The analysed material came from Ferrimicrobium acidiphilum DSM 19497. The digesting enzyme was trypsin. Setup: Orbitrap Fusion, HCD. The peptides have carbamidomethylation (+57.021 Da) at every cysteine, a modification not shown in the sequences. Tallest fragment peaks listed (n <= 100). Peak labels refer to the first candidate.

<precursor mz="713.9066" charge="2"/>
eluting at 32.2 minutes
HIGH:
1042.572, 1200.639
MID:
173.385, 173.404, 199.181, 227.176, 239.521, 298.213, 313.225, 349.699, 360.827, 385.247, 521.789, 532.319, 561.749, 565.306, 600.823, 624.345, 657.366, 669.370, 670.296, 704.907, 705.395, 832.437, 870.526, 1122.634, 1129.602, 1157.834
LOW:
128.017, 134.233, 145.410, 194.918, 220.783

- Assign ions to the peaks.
  669.370 → y6
832.437 → y7
1042.572 → y9
521.789 → y9++
1129.602 → y10
565.306 → y10++
1200.639 → y11
600.823 → y11++
657.366 → y12++
227.176 → b2
298.213 → b3
385.247 → b4
1122.634 → b10
199.181 → a2
704.907 → precursor-H2O++
705.395 → precursor-NH3++

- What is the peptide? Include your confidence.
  {"ILASPIYHNLSAK": "confident, 99%"}

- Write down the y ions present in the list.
  y6, y7, y9, y10, y11 and y12.

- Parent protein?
  Anion-transporting ATPase (FEAC_18510, A0A0D8FVU0), residues 110 to 122.